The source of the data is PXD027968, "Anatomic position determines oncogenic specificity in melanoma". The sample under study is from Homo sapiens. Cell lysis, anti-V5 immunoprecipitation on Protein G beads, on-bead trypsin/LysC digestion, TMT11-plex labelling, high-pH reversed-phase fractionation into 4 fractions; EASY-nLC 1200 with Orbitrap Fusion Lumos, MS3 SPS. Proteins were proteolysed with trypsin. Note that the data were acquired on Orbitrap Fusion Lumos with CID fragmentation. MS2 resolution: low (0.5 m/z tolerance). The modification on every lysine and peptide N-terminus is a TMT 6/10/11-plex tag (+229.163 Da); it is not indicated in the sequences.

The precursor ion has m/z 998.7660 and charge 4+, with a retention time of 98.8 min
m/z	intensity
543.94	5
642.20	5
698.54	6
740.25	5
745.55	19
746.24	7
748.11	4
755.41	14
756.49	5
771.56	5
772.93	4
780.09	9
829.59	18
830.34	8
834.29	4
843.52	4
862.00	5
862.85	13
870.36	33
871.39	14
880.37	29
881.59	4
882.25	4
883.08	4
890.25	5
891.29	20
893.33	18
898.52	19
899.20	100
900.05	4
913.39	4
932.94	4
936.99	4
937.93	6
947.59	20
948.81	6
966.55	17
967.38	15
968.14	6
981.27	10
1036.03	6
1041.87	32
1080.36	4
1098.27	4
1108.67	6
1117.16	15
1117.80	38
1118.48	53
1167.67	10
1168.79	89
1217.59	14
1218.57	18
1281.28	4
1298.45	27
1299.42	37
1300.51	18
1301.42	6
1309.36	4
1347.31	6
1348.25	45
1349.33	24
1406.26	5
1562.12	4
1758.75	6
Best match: GIQNIDPESDPYVTPGSVLGGTATSPIVDTDHQLLR
Assignment confidence: strong, 90%
Mods: only the fixed ones | Molecular formula: C171[13C]4H280N45[15N]O60 | Error: -0.7 ppm | Share of listed intensity explained: 44% | Backbone bonds with an ion: 12 of 35 | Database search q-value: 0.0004 | Protein match: Trinucleotide repeat-containing gene 6B protein (TNRC6B, Q9UPQ9) | Residues: 1488-1523 | Measured neutral mass: 3991.035 Da | Residues the ladder does not order: G1-N4, P7-D10, P15-V18, G21-D29, T30-R36
Peak assignments:
* 882.25 = y7
* 862.85 = y16++
* 891.29 = y17++
* 947.59 = y18++
* 745.55 = y22+++
* 1217.59 = y24++
* 1299.42 = y25++
* 899.20 = y26+++
* 1041.87 = y30+++
* 642.20 = b4
* 755.41 = b5
* 870.36 = b6
* 1298.45 = b10
* 780.09 = b12++
* 829.59 = b13++
* 1758.75 = b14
* 1117.80 = y22++ or y32+++
* 756.49 = b5 isotope
* 871.39 = b6 isotope